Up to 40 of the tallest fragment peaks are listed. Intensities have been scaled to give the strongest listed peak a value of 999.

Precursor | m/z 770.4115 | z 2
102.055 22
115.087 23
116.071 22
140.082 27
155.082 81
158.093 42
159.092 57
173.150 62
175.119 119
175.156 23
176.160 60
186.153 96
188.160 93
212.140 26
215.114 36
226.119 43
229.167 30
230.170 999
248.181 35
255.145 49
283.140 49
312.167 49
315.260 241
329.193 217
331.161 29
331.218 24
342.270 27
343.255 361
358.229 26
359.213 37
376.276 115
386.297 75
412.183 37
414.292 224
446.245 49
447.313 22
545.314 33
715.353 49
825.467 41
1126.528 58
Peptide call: [TMT6plex]-LAPGQEWAEGPR
Confidence: probable
PTMs: a TMT 6/10/11-plex tag on the N-terminus
Share of listed intensity explained: 76%
Cleavages seen: 5 of 11
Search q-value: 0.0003
Order not fixed by the main ion series: P3-E6, W7-E9, G10-P11
Fragment assignments: 175.119 y1; 329.193 y3; 715.353 y6; 1126.528 y10; 343.255 b1; 414.292 b2; 825.467 b6; 158.093 y1-NH3; 255.145 y2-NH3; 312.167 y3-NH3; 315.260 a1; 386.297 a2; 155.082 PG internal; 226.119 APG internal; 283.140 PGQ internal; 412.183 PGQE internal; 102.055 Imm-E; 159.092 Imm-W; 230.170 cleaved tag

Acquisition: Taxon: Emiliania huxleyi. Peptides were generated by digestion with trypsin. Instrument: Q Exactive HF; fragmentation: HCD.